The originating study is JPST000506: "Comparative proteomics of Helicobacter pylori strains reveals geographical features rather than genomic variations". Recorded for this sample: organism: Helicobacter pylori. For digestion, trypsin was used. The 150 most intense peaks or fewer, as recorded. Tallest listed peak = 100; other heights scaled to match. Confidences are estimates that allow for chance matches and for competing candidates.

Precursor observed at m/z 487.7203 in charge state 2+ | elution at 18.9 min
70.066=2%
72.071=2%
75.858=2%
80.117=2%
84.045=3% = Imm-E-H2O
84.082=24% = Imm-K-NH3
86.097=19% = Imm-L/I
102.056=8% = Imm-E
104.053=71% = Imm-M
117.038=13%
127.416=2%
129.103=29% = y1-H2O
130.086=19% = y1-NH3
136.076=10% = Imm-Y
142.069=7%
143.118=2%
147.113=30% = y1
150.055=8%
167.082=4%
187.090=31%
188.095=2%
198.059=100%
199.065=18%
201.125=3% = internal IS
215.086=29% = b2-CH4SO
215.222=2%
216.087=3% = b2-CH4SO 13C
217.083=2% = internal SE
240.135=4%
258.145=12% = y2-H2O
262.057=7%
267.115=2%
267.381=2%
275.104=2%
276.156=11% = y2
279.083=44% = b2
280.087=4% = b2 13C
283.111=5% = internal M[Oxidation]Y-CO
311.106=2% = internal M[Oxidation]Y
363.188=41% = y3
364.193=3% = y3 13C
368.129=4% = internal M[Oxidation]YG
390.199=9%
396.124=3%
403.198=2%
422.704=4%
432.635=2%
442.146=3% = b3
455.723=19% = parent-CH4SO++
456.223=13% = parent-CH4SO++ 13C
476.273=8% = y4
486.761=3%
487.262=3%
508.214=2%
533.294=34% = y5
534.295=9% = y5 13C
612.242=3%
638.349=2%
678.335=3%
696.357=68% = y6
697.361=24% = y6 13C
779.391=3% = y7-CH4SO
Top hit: MM[Oxidation]YGISEK
Est. probability: 75%
Alternative assignments: M[Oxidation]MYGISEK [20%]
The peaks do not settle the modification site.
Species: Helicobacter pylori
Measured neutral mass: 973.426 Da